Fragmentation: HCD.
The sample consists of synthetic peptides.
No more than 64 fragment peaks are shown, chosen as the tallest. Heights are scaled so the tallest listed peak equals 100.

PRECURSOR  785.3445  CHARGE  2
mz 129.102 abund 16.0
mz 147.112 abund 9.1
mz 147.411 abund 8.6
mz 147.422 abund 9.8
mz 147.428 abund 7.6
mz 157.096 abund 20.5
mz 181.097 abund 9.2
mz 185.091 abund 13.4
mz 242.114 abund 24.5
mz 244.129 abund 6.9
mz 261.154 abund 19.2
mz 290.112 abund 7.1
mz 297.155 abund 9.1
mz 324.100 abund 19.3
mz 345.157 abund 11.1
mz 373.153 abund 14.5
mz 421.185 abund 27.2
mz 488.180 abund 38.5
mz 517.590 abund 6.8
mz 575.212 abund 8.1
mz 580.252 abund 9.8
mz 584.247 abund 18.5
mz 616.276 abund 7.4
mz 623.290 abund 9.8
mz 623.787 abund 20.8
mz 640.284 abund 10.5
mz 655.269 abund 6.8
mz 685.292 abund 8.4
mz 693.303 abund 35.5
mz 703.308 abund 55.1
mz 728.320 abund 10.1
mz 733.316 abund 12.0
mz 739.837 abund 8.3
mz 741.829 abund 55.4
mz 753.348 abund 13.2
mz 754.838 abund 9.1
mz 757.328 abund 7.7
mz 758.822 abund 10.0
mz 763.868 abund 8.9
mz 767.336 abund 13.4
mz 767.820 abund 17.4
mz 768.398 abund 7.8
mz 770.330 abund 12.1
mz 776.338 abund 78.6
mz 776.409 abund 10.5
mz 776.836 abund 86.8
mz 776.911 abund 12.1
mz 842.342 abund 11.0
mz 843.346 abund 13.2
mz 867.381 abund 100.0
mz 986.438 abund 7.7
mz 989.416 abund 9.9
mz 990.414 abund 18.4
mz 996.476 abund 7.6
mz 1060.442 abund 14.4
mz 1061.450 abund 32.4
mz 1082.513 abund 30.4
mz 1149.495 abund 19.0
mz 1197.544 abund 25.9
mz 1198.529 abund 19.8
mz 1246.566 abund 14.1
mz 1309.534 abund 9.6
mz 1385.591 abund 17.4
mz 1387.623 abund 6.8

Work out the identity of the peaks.
147.112 = y_1, 261.154 = y_2, 421.185 = y_3, 584.247 = y_4, 770.330 = y_5, 867.381 = y_6, 1082.513 = y_8, 1197.544 = y_9, 1385.591 = y_11, 693.303 = y_11++, 741.829 = y_12++, 185.091 = b_2, 242.114 = b_3, 373.153 = b_4, 488.180 = b_5, 575.212 = b_6, 703.308 = b_7, 986.438 = b_9, 1149.495 = b_10, 1309.534 = b_11, 655.269 = b_11++, 129.102 = y_1-H2O, 244.129 = y_2-NH3, 733.316 = y_12-NH3++, 685.292 = b_7-H2O, 157.096 = a_2, 345.157 = a_4, 776.338 = precursor-H2O++, 776.836 = precursor-NH3++, 324.100 = internal YC[+57.0215], 616.276 = internal PGMDSK

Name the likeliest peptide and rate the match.
SPGMDSKPWYC[+57.0215]NK (99%)

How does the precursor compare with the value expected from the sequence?
The error is -0.5 ppm, given a calculated m/z of 785.3449.

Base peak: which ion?
That peak, m/z 867.381, is y_6: the last 6 residues (PWYCNK), charge 1+.